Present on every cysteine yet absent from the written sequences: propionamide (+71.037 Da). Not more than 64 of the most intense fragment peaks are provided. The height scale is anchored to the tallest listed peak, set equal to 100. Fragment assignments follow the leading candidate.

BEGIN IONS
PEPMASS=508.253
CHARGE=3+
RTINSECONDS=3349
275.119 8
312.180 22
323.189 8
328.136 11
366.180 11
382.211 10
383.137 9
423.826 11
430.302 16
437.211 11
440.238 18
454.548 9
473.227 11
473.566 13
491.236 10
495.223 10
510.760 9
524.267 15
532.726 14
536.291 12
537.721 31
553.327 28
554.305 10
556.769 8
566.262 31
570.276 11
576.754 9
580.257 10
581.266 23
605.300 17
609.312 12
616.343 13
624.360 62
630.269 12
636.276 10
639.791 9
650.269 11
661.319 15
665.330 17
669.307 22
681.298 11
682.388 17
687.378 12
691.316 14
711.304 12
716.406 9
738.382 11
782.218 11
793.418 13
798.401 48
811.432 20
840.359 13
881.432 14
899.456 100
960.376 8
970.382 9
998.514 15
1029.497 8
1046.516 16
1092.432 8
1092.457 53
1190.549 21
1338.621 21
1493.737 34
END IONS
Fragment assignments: y2 = 312.180; y3 = 440.238; y4 = 553.327; y5 = 624.360; y6 = 798.401; y7 = 899.456; y8 = 1046.516; y9++ = 605.300; y10 = 1338.621; y4-NH3 = 536.291; y7-H2O = 881.432; y8-NH3 = 1029.497
Putative peptide: ALEYFTCALQHR, 0.99
Mods: only the fixed ones | Molecular formula: C68H103N19O19S | Intensity explained: 33% | Bond coverage: 9 of 11 | Species: Homo sapiens | Order taken from the database: A1-L2, H11-R12

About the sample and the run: Sample origin: Homo sapiens. Conditions of this sample: material: cerebral cortex; clinical group: chronic traumatic encephalopathy; extract: sarkosyl-insoluble fraction. Proteins were cut into peptides with trypsin. Measured on timsTOF Pro.